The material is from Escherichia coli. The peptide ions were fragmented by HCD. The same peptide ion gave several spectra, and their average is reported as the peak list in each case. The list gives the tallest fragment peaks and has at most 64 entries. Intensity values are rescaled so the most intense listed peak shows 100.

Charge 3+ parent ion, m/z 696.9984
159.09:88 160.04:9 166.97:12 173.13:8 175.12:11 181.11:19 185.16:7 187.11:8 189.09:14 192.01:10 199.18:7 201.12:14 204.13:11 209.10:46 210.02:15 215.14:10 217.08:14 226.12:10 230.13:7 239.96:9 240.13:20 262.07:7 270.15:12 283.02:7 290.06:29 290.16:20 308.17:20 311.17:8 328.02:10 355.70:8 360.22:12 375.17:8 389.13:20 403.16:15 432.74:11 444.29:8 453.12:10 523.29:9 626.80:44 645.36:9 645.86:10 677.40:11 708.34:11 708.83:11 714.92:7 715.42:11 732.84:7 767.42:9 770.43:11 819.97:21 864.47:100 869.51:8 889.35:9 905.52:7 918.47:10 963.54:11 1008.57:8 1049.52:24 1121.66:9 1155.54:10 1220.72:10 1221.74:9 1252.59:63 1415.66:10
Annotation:
- 864.47: y8
- 159.09: imm. W
- 403.16: b3
- 217.08: b2
- 189.09: a2
- 963.54: y9
- 175.12: y1
- 432.74: y8^2+
- 767.42: y7
- 355.70: y6^2+
- 375.17: a3
- 444.29: y4
Candidate: SEWAGTVYPC[+31.9898]VPGHEIVGR (fairly high); or SEW[+31.9898]AGTVYPCVPGHEIVGR (very low)
The site of the modification is ambiguous.
Explained intensity: 29%; Organism: Escherichia coli